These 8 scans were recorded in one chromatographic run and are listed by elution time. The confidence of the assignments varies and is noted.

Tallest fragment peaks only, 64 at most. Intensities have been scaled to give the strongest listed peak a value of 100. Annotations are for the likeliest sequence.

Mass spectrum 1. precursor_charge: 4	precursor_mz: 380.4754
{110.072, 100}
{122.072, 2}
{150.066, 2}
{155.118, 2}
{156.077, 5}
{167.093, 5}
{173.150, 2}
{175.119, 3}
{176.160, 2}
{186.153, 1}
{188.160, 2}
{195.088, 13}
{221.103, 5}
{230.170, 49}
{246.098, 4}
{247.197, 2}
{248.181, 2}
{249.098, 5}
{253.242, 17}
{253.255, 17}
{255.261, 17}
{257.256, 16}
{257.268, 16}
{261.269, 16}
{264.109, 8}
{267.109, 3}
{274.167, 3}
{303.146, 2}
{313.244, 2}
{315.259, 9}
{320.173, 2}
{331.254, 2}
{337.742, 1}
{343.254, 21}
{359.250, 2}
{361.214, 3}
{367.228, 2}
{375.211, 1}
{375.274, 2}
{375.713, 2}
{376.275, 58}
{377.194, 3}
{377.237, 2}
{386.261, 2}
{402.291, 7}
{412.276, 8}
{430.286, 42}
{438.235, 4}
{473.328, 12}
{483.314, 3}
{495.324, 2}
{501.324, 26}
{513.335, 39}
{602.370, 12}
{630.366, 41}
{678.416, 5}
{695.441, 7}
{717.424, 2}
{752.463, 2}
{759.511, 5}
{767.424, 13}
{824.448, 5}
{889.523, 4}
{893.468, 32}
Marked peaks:
376.275	y(1)
513.335	y(2)
695.441	y(4)
752.463	y(5)
889.523	y(6)
343.254	b(1)
430.286	b(2)
501.324	b(3)
630.366	b(4)
767.424	b(5)
824.448	b(6)
893.468	b(7)
359.250	y(1)-NH3
495.324	y(2)-H2O
678.416	y(4)-NH3
412.276	b(2)-H2O
483.314	b(3)-H2O
375.211	b(5)-H2O++
438.235	b(7)-H2O++
315.259	a(1)
402.291	a(2)
473.328	a(3)
602.370	a(4)
167.093	int. HG-CO
195.088	int. HG
246.098	int. HGS[Dehydrated]-H2O
249.098	int. EH-H2O
264.109	int. HGS[Dehydrated]
267.109	int. EH
320.173	int. S[Dehydrated]LH
377.194	int. HGS[Dehydrated]L
110.072	imm H
230.170	intact tag
Peptide candidates:
- [TMT6plex]-LSAEHGS[Dehydrated]LHK[TMT6plex] (confidence 0.90)

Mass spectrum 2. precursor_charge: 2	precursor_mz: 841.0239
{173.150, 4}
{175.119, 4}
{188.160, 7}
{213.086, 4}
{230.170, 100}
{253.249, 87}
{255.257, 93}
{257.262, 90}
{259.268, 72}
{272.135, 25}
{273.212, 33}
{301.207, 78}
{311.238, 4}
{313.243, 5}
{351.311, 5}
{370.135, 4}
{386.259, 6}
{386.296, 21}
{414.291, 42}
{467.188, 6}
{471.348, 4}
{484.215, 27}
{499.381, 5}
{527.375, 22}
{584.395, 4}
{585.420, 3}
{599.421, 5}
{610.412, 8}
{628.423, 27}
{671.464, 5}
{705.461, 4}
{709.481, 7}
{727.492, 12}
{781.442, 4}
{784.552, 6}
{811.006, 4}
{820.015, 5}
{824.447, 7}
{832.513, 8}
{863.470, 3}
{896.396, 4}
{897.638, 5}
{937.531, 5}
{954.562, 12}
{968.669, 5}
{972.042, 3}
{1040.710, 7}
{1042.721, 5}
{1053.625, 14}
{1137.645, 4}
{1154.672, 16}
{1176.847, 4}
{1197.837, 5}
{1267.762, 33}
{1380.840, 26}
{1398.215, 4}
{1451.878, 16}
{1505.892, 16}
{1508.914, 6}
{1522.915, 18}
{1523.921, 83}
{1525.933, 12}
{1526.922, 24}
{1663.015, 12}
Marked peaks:
175.119	y(1)
272.135	y(2)
484.215	y(4)
954.562	y(6)
1053.625	y(7)
1154.672	y(8)
1267.762	y(9)
1380.840	y(10)
301.207	b(1)
414.291	b(2)
527.375	b(3)
628.423	b(4)
727.492	b(5)
1197.837	b(7)
599.421	b(7)++
705.461	b(9)++
370.135	y(3)-NH3
467.188	y(4)-NH3
824.447	y(5)-NH3
937.531	y(6)-NH3
1137.645	y(8)-NH3
610.412	b(4)-H2O
709.481	b(5)-H2O
273.212	a(1)
386.296	a(2)
499.381	a(3)
832.513	p-NH3++
671.464	int. TVLK[TMT6plex]
230.170	intact tag
Peptide candidates:
- [TMT6plex]-AILTVLK[TMT6plex]PDD[Dehydrated]R (confidence 0.85)
- anything else (confidence 0.15)

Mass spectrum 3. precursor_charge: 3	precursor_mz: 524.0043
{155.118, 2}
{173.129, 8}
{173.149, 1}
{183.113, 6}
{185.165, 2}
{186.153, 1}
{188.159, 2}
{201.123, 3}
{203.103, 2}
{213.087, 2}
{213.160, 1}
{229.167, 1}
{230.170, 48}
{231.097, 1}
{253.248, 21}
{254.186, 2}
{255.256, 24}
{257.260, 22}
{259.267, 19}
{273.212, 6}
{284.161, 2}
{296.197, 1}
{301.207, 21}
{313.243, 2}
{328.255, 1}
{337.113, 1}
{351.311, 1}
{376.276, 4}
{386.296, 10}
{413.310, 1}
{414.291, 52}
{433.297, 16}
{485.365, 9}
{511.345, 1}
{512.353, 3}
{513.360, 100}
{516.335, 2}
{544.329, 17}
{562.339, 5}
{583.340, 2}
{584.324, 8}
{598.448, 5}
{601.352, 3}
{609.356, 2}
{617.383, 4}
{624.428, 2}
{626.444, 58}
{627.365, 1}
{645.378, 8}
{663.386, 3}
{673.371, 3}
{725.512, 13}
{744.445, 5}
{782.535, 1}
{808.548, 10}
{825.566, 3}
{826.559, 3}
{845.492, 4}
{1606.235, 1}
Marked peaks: no assignments
Peptide candidates: no confident match

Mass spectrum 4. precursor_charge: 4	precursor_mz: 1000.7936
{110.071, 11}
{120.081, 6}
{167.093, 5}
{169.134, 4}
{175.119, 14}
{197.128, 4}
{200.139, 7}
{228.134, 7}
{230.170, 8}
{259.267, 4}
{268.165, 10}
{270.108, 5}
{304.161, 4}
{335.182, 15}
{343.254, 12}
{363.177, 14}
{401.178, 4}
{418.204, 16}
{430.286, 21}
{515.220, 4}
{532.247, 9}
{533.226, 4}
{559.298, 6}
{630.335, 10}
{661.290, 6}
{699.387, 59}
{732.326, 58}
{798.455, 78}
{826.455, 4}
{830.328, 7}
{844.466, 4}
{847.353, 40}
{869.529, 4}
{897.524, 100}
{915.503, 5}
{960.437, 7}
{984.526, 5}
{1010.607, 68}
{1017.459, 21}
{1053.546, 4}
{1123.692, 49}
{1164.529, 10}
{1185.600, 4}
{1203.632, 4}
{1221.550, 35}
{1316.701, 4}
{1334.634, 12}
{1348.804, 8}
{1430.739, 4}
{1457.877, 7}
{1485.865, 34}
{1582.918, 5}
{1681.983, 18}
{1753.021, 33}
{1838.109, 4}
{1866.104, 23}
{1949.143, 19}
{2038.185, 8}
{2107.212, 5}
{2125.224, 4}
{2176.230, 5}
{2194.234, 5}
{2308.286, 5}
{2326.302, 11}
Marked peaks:
175.119	y(1)
304.161	y(2)
418.204	y(3)
532.247	y(4)
661.290	y(5)
732.326	y(6)
847.353	y(7)
960.437	y(8)
1017.459	y(9)
1164.529	y(10)
1221.550	y(11)
1334.634	y(12)
343.254	b(1)
430.286	b(2)
699.387	b(5)
798.455	b(6)
897.524	b(7)
1010.607	b(8)
1123.692	b(9)
1348.804	b(12)
1485.865	b(13)
1582.918	b(14)
1681.983	b(15)
1753.021	b(16)
1866.104	b(17)
2038.185	b(19)
2125.224	b(20)
2326.302	b(22)
401.178	y(3)-NH3
515.220	y(4)-NH3
830.328	y(7)-NH3
1949.143	b(18)-H2O
2107.212	b(20)-H2O
2194.234	b(21)-H2O
2308.286	b(22)-H2O
869.529	a(7)
1838.109	a(17)
169.134	int. PV-CO
197.128	int. PV
200.139	int. NL-CO
228.134	int. NL
268.165	int. PVA
270.108	int. PGD
363.177	int. PAGH
559.298	int. PAGHPV
110.071	imm H
120.081	imm F
230.170	intact tag
Peptide candidates:
- [TMT6plex]-LSPGDVVIIPAGHPVAITASSNLNLLGFGIN[Deamidated]AENNER (confidence 0.99)

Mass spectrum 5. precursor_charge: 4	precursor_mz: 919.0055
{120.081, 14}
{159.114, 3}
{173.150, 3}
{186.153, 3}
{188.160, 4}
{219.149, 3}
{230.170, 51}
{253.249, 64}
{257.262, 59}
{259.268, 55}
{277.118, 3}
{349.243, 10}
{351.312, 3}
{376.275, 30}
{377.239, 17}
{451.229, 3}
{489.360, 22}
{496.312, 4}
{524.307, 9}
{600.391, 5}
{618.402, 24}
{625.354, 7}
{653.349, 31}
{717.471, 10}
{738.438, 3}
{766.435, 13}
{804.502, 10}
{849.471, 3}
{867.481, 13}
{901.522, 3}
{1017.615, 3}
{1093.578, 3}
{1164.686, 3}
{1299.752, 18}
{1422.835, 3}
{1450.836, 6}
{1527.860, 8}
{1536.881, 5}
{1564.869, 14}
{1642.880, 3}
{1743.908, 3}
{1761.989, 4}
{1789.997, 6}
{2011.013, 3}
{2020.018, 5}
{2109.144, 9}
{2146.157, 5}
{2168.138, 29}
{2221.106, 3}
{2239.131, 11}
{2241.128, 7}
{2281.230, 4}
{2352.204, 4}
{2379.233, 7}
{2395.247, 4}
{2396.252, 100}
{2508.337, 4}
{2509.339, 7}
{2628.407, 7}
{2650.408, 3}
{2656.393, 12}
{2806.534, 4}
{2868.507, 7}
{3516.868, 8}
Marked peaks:
376.275	y(1)
489.360	y(2)
618.402	y(3)
717.471	y(4)
804.502	y(5)
1017.615	y(7)
1164.686	y(8)
1527.860	y(11)
1642.880	y(12)
2109.144	y(16)
2806.534	y(20)
377.239	b(1)
524.307	b(2)
653.349	b(3)
766.435	b(4)
867.481	b(5)
1093.578	b(7)
1450.836	b(8)
1564.869	b(9)
1789.997	b(11)
2146.157	b(14)
2396.252	b(16)
2509.339	b(17)
2656.393	b(18)
600.391	y(3)-H2O
901.522	y(6)-NH3
849.471	b(5)-H2O
2379.233	b(16)-NH3
349.243	a(1)
496.312	a(2)
625.354	a(3)
738.438	a(4)
1422.835	a(8)
1536.881	a(9)
1761.989	a(11)
2628.407	a(18)
277.118	int. FE
120.081	imm F
230.170	intact tag
Peptide candidates:
- [TMT6plex]-FFEITPEK[TMT6plex]NPQLQDLDIFVNSVEIK[TMT6plex] with a sodium ion in place of a proton (+21.982 Da) (unlocalised) (confidence 0.90)

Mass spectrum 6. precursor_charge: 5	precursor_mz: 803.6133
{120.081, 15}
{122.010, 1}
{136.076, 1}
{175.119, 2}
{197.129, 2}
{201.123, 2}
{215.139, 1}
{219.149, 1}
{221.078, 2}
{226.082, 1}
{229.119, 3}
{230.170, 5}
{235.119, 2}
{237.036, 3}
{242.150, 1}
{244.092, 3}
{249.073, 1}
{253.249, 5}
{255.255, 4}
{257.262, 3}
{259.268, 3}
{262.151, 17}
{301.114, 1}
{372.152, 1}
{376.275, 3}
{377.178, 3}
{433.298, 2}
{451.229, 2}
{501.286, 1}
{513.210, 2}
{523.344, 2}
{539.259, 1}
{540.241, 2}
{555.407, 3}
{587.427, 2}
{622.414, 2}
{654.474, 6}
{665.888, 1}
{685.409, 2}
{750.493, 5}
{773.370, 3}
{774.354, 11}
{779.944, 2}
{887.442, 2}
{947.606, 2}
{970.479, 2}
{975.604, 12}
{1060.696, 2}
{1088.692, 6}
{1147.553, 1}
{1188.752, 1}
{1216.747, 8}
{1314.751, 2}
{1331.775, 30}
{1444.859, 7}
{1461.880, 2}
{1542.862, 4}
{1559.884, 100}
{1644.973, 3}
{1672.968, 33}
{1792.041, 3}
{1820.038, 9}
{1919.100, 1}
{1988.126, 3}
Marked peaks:
175.119	y(1)
262.151	y(2)
377.178	y(3)
540.241	y(4)
774.354	y(6)
887.442	y(7)
1147.553	y(9)
587.427	b(1)
750.493	b(2)
975.604	b(4)
1088.692	b(5)
1216.747	b(6)
1331.775	b(7)
1444.859	b(8)
1559.884	b(9)
1672.968	b(10)
1820.038	b(11)
1919.100	b(12)
970.479	y(8)-CH4SO
1314.751	b(7)-NH3
1542.862	b(9)-NH3
1988.126	b(13)-H2O
947.606	a(4)
1060.696	a(5)
1188.752	a(6)
1644.973	a(10)
1792.041	a(11)
201.123	int. DL-CO
221.078	int. C[+45.9877]V-CO
229.119	int. DL
235.119	int. PH
237.036	int. SC[+45.9877]
242.150	int. QL
244.092	int. QD
249.073	int. C[+45.9877]V
301.114	int. NEG
372.152	int. NEGA
513.210	int. PHYN[+0.9840]
120.081	imm F
136.076	imm Y
230.170	intact tag
Peptide candidates:
- [+229.1629]-K[+229.1629]YPQLQDLDLFVSC[+45.9877]VEINEGALM[+15.9949]LPHYN[+0.9840]SR (confidence 0.90)

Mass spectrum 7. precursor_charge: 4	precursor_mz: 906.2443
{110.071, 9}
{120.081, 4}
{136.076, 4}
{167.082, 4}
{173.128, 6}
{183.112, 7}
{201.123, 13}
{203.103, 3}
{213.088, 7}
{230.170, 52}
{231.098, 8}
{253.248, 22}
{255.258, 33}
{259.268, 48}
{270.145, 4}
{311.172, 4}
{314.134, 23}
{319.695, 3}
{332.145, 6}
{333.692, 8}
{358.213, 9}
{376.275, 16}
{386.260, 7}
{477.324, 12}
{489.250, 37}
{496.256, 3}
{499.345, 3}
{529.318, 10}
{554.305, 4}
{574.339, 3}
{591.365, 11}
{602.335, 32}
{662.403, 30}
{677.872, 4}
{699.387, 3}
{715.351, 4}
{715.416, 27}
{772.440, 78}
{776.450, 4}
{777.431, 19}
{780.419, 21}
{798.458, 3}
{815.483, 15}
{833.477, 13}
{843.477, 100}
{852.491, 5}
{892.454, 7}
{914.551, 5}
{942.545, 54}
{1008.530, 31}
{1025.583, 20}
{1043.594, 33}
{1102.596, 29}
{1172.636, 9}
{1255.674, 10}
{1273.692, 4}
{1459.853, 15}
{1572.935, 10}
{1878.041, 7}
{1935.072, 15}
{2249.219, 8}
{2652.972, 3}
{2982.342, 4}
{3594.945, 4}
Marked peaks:
376.275	y(1)
477.324	y(2)
591.365	y(3)
662.403	y(4)
777.431	y(5)
892.454	y(6)
1102.596	y(8)
1459.853	y(9)
1572.935	y(10)
852.491	y(11)++
1878.041	y(13)
1935.072	y(14)
489.250	b(3)
602.335	b(4)
715.416	b(5)
772.440	b(6)
843.477	b(7)
942.545	b(8)
1043.594	b(9)
1172.636	b(10)
1273.692	b(11)
574.339	y(3)-NH3
1025.583	b(9)-H2O
1255.674	b(11)-H2O
815.483	a(7)
914.551	a(8)
173.128	int. VT-CO
183.112	int. VT-H2O
201.123	int. VT
203.103	int. TE-CO
213.088	int. TE-H2O
231.098	int. TE
314.134	int. TET-H2O
332.145	int. TET
230.170	intact tag
Peptide candidates:
- [TMT6plex]-GSDILGAVTETVSDIGSSMIK[TMT6plex]PIDN[Deamidated]ANTK[TMT6plex] (confidence 0.99)

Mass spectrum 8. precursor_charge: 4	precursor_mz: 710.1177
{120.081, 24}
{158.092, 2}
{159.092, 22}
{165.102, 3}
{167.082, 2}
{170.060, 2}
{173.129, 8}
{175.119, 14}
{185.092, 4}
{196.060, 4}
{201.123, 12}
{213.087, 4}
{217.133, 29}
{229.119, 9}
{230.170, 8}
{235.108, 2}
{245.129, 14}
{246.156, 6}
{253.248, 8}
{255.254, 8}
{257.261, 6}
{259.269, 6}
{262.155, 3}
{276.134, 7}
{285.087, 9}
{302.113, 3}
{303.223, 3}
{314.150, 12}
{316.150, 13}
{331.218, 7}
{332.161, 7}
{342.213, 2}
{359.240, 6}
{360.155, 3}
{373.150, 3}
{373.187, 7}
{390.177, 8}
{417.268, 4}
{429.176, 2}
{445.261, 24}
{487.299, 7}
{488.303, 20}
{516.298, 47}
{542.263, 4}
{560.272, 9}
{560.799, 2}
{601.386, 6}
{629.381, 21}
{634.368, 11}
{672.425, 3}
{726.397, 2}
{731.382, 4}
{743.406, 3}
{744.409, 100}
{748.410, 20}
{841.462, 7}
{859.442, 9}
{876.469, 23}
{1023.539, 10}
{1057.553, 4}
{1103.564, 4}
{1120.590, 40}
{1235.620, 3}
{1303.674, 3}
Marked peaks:
175.119	y(1)
246.156	y(2)
359.240	y(3)
487.299	y(4)
634.368	y(5)
748.410	y(6)
876.469	y(7)
1023.539	y(8)
1120.590	y(9)
560.799	y(9)++
1235.620	y(10)
331.218	b(1)
445.261	b(2)
516.298	b(3)
629.381	b(4)
744.409	b(5)
841.462	b(6)
1303.674	b(10)
158.092	y(1)-NH3
342.213	y(3)-NH3
731.382	y(6)-NH3
859.442	y(7)-NH3
1103.564	y(9)-NH3
726.397	b(5)-H2O
1057.553	b(8)-H2O
303.223	a(1)
417.268	a(2)
488.303	a(3)
601.386	a(4)
173.129	int. SL-CO
185.092	int. DP-CO
201.123	int. SL
213.087	int. DP
217.133	int. PF-CO
229.119	int. LD
235.108	int. FS
245.129	int. PF
276.134	int. FQ
302.113	int. WD
314.150	int. PFS-H2O
316.150	int. SLD
332.161	int. PFS
360.155	int. DPF
373.187	int. PFQ
390.177	int. FQN
560.272	int. PFSLD
120.081	imm F
159.092	imm W
230.170	intact tag
Peptide candidates:
- [TMT6plex]-TNALDPFSLDLWDPFQNFQLAR (confidence 0.75)
- anything else (confidence 0.25)

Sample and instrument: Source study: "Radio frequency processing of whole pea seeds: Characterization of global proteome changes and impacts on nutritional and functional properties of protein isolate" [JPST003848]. Taxonomy: Lathyrus oleraceus subsp. oleraceus. Recorded for this sample: material: seed protein isolate. Protein digestion was performed with trypsin. Instrument for these spectra: Q Exactive.